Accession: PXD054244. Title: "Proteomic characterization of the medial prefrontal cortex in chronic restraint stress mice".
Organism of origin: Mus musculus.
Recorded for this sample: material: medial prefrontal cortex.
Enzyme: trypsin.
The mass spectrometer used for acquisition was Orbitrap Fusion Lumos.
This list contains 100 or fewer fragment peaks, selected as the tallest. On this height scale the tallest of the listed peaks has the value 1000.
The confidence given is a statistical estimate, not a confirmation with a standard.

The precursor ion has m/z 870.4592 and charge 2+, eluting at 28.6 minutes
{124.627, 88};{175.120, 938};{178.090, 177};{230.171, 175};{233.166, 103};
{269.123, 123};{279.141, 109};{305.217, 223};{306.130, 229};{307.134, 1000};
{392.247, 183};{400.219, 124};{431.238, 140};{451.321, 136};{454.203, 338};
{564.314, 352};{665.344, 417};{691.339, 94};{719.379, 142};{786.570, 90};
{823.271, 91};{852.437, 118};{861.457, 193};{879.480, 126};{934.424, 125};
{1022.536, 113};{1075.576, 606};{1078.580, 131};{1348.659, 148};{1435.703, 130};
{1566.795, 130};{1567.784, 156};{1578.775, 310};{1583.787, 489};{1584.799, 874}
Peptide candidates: {"(tmtpro)-STGDITAAGVTEASR": "90%"}
Explained intensity: 35%
Species: Mus musculus
Precursor neutral mass: 1738.904 Da
Ions assigned: 175.120 -> y1, 719.379 -> y7, 861.457 -> y9, 1075.576 -> y11, 1348.659 -> y14, 392.247 -> b1, 665.344 -> b4, 879.480 -> b6, 1078.580 -> b9, 305.217 -> whole tag